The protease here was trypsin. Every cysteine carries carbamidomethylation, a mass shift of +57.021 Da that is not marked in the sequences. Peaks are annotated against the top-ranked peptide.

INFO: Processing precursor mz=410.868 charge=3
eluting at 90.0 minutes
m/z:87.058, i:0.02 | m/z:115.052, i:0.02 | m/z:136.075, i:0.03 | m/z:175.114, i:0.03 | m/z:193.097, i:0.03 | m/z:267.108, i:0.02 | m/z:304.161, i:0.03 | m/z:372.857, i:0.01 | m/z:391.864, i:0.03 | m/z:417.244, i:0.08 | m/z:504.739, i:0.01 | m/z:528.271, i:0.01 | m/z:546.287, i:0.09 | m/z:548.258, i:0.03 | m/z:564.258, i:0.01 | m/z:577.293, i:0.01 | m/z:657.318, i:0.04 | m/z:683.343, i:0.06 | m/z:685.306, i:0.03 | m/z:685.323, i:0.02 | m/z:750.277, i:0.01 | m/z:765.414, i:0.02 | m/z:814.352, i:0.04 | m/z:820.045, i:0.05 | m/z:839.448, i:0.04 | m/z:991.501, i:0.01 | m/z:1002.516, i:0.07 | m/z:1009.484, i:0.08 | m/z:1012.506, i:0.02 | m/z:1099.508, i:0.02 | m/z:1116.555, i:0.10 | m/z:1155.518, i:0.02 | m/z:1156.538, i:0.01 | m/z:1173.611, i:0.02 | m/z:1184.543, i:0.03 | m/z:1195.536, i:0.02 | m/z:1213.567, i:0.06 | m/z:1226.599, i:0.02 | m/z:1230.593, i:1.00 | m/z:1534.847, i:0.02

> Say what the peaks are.
  304.161 y(2)+
  417.244 y(3)+
  546.287 y(4)+
  683.343 y(5)+
  839.448 y(6)+
  1002.516 y(7)+
  1116.555 y(8)+
  372.857 y(8)+++
  391.864 y(9)+++
  115.052 b(2)+
  548.258 b(5)+
  685.323 b(6)+
  814.352 b(7)+
  528.271 y(4)-H2O+
  1099.508 y(8)-NH3+
  1156.538 y(9)-NH3+
  657.318 a(6)+
  1230.593 parent+
  136.075 imm(Y)

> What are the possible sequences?
GGNYRHELER (firm)